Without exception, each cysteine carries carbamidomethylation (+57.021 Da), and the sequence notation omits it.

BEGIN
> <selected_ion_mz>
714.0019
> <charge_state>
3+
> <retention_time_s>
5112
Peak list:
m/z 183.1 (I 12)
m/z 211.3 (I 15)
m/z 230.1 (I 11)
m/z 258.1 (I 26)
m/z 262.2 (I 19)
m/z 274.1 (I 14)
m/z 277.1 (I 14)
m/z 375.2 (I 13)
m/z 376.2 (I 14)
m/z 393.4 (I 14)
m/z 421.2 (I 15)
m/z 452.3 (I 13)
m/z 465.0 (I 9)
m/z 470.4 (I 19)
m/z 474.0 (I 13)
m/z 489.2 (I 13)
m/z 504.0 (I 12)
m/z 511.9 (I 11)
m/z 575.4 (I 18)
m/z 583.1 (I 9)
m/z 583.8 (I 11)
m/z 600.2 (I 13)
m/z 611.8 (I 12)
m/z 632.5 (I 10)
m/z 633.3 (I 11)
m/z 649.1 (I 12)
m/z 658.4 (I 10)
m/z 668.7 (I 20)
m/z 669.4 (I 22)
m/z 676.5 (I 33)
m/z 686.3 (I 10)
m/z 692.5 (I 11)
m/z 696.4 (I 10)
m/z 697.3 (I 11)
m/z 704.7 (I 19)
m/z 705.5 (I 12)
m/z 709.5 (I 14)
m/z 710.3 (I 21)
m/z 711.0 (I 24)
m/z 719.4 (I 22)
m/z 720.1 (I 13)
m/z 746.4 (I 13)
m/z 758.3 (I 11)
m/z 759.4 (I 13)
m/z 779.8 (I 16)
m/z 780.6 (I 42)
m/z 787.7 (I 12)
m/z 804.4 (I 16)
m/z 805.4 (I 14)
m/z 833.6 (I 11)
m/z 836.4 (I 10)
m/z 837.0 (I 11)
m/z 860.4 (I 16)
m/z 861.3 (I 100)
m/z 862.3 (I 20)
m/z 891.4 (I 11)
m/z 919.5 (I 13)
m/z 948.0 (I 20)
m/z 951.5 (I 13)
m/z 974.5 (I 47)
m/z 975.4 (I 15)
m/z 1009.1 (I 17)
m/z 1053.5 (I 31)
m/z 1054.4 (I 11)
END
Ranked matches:
- GSFEPCPDYILGQTAEIDK: 99%
Molecular formula: C94H142N22O33S
Bond coverage: 9 of 18
Protein match: Leucine-rich repeat flightless-interacting protein 1 (Lrrfip1, Q3UZ39)
Measured neutral mass: 2138.984 Da
Residues the ladder does not order: G1-E4, P5-Y9, A15-E16, D18-K19
Peak assignments:
262.2	y(2)+ +DK
375.2	y(3)+ +I
575.4	y(5)+ +AE
676.5	y(6)+ +T
804.4	y(7)+ +Q
861.3	y(8)+ +G
974.5	y(9)+ +L
860.4	y(15)++
421.2	b(4)+
1053.5	b(9)+
583.8	b(10)++ +I
668.7	b(12)++ +LG
658.4	y(6)-H2O+
274.1	b(3)-H2O+
862.3	y(8)+ isotope
975.4	y(9)+ isotope
1054.4	b(9)+ isotope

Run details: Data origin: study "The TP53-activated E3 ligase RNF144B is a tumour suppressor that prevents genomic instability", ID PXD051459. The sample is from Mus musculus. The study asks which proteins the TP53 target E3 ubiquitin ligase RNF144B controls during suppression of transformation. Oncogene-expressing (E1A and HRas G12V) mouse embryonic fibroblasts carrying a control shRNA against Renilla luciferase or an shRNA against Rnf144b were compared by label-free steady-state proteomics in three biological replicates each. Conditions of this sample: material: oncogene-expressing (E1A, HRas G12V) mouse embryonic fibroblasts; genotype: control shRNA (Renilla); medium: DMEM with 10% FBS. Proteins were cut into peptides with trypsin. Acquired on Orbitrap Eclipse with HCD. Expect fragment mass errors of up to 0.5 m/z.